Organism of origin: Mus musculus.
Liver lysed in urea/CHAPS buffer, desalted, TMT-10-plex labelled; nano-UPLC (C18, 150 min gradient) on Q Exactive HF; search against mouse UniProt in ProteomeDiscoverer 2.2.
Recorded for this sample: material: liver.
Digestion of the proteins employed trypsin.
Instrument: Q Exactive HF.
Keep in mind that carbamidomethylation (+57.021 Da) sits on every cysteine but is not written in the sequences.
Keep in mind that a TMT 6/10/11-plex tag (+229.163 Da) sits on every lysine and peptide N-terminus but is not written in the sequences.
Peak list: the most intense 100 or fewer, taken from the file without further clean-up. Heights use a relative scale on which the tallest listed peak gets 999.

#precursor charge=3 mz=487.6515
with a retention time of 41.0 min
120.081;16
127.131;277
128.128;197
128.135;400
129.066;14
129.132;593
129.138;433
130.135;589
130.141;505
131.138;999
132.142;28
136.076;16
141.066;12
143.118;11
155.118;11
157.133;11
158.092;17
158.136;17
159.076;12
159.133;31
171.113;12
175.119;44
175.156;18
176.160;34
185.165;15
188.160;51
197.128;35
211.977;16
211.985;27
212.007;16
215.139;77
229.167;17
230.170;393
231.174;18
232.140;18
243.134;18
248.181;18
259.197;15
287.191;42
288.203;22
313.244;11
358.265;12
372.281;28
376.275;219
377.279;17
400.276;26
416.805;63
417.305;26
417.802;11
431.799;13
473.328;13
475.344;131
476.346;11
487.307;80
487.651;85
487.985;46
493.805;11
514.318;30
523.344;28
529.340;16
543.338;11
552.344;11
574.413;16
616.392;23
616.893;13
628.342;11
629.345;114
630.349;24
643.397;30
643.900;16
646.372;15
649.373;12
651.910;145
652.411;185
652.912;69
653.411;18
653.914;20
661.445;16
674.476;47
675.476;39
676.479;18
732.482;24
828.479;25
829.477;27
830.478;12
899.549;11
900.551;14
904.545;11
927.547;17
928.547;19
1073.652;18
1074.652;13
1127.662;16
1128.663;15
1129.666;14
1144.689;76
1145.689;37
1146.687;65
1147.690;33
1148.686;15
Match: GLNDKVK
Confidence: 99%
Not ruled out: nothing close
Formula: C57[13C]12H120N13[15N]3O17 | Theoretical neutral mass: 1459.9331 Da | Mass error: -0.3 ppm | Organism: Mus musculus | Measured neutral mass: 1459.933 Da
Matched peaks: 376.275 (y1), 475.344 (y2), 416.805 (y3²⁺), 287.191 (b1), 400.276 (b2), 514.318 (b3), 629.345 (b4), 493.805 (b5²⁺), 543.338 (b6²⁺), 358.265 (y1-H2O), 259.197 (a1), 372.281 (a2), 487.651 (prec³⁺), 230.170 (intact tag), 127.131 (reporter ion), 128.128 (reporter ion), 128.135 (reporter ion), 129.132 (reporter ion), 129.138 (reporter ion), 130.135 (reporter ion), 130.141 (reporter ion), 131.138 (reporter ion), 132.142 (reporter ion+i), 231.174 (intact tag+i), 377.279 (y1+i), 417.305 (y3²⁺+i), 476.346 (y2+i), 487.985 (prec³⁺+i), 630.349 (b4+i)